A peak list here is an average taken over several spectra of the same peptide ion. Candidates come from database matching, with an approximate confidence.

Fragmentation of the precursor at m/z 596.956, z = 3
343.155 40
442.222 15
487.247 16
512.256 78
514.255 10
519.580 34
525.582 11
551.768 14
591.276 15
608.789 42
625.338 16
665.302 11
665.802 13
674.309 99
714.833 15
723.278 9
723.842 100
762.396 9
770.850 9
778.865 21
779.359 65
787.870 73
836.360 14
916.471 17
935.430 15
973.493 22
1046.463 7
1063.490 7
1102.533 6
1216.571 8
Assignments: 512.26: y4, 625.34: y5 +I, 762.40: y6 +H, 916.47: y8 +PG, 973.49: y9 +G, 487.25: y9^2, 1102.53: y10 +E, 551.77: y10^2, 1216.57: y11 +N, 608.79: y11^2, 674.31: y12^2 +M, 723.84: y13^2 +V, 787.87: y14^2 +Q, 525.58: y14^3, 343.16: b3 +DVQ, 442.22: b4 +V, 665.30: y12-H2O^2, 665.80: y12-NH3^2, 714.83: y13-H2O^2, 778.87: y14-H2O^2, 779.36: y14-NH3^2, 591.28: parent-NH3^3
Putative IDs:
- DVQVMNEGPGHIPMHK (prob. 99%)
Calculated monoisotopic mass: 1787.8447 Da
Explained intensity: 87%

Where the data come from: The biological source of the sample is Zea mays. The fragments were produced by CID.